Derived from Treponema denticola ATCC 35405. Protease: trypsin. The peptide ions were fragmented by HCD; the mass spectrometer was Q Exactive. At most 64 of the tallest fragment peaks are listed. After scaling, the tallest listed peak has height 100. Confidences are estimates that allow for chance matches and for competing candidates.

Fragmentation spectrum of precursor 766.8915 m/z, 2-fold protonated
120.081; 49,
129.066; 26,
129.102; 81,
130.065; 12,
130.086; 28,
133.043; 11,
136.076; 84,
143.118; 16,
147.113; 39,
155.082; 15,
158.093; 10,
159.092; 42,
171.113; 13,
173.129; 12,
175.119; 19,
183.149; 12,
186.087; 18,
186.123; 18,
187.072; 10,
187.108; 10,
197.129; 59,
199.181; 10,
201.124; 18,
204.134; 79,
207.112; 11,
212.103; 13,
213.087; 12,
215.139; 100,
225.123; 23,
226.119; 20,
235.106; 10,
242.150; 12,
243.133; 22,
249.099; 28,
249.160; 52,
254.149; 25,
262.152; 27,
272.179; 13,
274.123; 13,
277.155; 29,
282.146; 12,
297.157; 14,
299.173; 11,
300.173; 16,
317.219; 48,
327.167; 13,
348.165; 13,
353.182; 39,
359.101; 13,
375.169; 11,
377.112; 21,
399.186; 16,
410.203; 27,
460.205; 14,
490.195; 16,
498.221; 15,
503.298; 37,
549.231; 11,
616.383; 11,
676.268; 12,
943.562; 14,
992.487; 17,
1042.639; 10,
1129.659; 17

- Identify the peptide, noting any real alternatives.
  EIQGIDTC(+57.02)LWLGK (0.99)

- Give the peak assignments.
  129.102 (y1-H2O), 130.086 (y1-NH3), 133.043 (immonium C(cam)), 147.113 (y1), 159.092 (immonium W), 186.123 (y2-H2O), 187.108 (y2-NH3), 204.134 (y2), 215.139 (a2), 225.123 (b2-H2O), 243.133 (b2), 299.173 (internal-IQG), 317.219 (y3), 353.182 (b3-H2O), 359.101 (internal-DTC(+57.02)-H2O), 375.169 (internal-TC(+57.02)L), 377.112 (internal-DTC(+57.02)), 410.203 (b4-H2O), 460.205 (internal-C(+57.02)LW), 490.195 (internal-IDTC(+57.02)), 503.298 (y4), 616.383 (y5), 992.487 (y8)

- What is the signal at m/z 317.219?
  Peak m/z 317.219 -> y3: the last 3 residues (LGK), charge 1+.

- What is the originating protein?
  DUF2004 domain-containing protein (TDE_0524, Q73QB9), residues 27 to 39.

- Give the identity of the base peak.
  The ion at m/z 215.139 is a2, corresponding to the first 2 residues (EI), charge 1+, minus CO.